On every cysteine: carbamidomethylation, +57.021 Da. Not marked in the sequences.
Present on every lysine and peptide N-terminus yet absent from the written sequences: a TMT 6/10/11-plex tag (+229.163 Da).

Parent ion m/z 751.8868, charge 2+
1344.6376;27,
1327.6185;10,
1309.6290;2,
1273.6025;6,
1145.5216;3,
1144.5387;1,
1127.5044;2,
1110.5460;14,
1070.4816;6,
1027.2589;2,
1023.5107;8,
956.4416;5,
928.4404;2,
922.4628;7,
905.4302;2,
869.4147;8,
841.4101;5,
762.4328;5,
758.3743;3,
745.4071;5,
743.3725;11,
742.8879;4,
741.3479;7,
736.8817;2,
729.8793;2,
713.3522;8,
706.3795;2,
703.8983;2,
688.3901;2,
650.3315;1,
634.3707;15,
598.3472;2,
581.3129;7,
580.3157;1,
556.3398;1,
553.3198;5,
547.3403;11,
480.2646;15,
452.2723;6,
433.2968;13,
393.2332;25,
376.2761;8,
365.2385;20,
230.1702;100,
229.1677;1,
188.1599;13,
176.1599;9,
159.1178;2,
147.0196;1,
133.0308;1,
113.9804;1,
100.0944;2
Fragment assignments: 376.2761 y1 +K; 433.2968 y2 +G; 547.3403 y3 +N; 634.3707 y4 +S; 762.4328 y5 +Q; 922.4628 y6 +C; 1023.5107 y7 +T; 1110.5460 y8 +S; 393.2332 b1 +Y; 480.2646 b2 +S; 581.3129 b3 +T; 741.3479 b4 +C; 869.4147 b5 +Q; 956.4416 b6 +S; 1070.4816 b7 +N; 1127.5044 b8 +G; 745.4071 y5-17; 905.4302 y6-17; 365.2385 a1; 452.2723 a2; 553.3198 a3; 713.3522 a4; 841.4101 a5; 928.4404 a6; 742.8879 precursor-18^2; 743.3725 precursor-17^2; 230.1702 tag ion
Assignment: YSTCQSNGK
Estimated confidence: very strong
Other contenders: -
Modifications: only the fixed ones; Bond coverage: 8 of 8; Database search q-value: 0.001; Organism: Homo sapiens; Neutral mass: 1501.759 Da; Order taken from the database: none

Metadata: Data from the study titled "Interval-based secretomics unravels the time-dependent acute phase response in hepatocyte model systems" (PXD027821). This sample is of Homo sapiens origin. Recorded for this sample: material: secretome (cell culture supernatant). The digest was prepared with trypsin. The measurements were made on Q Exactive.